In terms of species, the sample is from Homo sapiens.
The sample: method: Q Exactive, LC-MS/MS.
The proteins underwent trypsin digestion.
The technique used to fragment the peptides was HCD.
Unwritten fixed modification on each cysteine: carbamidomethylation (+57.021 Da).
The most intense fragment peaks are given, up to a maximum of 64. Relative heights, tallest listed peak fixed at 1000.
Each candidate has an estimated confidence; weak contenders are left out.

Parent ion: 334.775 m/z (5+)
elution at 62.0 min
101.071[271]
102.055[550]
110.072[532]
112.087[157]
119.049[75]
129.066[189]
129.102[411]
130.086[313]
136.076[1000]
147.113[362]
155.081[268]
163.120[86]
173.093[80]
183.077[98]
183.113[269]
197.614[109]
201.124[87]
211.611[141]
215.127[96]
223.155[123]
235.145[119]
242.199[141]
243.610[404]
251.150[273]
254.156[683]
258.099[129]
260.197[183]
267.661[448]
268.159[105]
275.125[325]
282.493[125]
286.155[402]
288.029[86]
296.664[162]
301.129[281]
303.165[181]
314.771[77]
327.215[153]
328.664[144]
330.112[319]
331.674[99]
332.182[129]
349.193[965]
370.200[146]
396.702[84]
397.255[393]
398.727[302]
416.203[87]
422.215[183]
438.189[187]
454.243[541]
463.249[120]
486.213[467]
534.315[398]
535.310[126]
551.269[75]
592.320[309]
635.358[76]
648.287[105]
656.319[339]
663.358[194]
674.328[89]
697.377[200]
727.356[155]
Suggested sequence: EAM[Oxidation]RIGAEVYHHLK
Conf.: near certain
Modifications: oxidation on M3 | Chemical formula: C73H116N22O21S | Calculated monoisotopic mass: 1668.8406 Da | Taxon: Homo sapiens
Fragment assignments:
101.071[271] <int(GA-CO)>
102.055[550] <a1>
110.072[532] <imm H>
112.087[157] <imm R-NH3>
119.049[75] <unassigned>
129.066[189] <int(GA)>
129.102[411] <y1-H2O>
130.086[313] <y1-NH3>
136.076[1000] <imm Y>
147.113[362] <y1>
155.081[268] <unassigned>
163.120[86] <unassigned>
173.093[80] <a2>
183.077[98] <b2-H2O>
183.113[269] <unassigned>
197.614[109] <unassigned>
201.124[87] <unassigned>
211.611[141] <unassigned>
215.127[96] <unassigned>
223.155[123] <int(HL-CO)>
235.145[119] <unassigned>
242.199[141] <unassigned>
243.610[404] <b4-H2O^2>
251.150[273] <int(HL)>
254.156[683] <unassigned>
258.099[129] <unassigned>
260.197[183] <y2>
267.661[448] <y4^2>
268.159[105] <unassigned>
275.125[325] <int(HH)>
282.493[125] <unassigned>
286.155[402] <unassigned>
288.029[86] <unassigned>
296.664[162] <unassigned>
301.129[281] <int(YH)>
303.165[181] <unassigned>
314.771[77] <unassigned>
327.215[153] <int(RIG)>
328.664[144] <b6-H2O^2>
330.112[319] <b3-H2O>
331.674[99] <unassigned>
332.182[129] <unassigned>
349.193[965] <y5^2>
370.200[146] <unassigned>
396.702[84] <unassigned>
397.255[393] <y3>
398.727[302] <y6^2>
416.203[87] <unassigned>
422.215[183] <unassigned>
438.189[187] <int(YHH)>
454.243[541] <y7-H2O^2>
463.249[120] <y7^2>
486.213[467] <b4-H2O>
534.315[398] <y4>
535.310[126] <unassigned>
551.269[75] <int(YHHL)>
592.320[309] <unassigned>
635.358[76] <unassigned>
648.287[105] <unassigned>
656.319[339] <b6-H2O>
663.358[194] <unassigned>
674.328[89] <b6>
697.377[200] <y5>
727.356[155] <b7-H2O>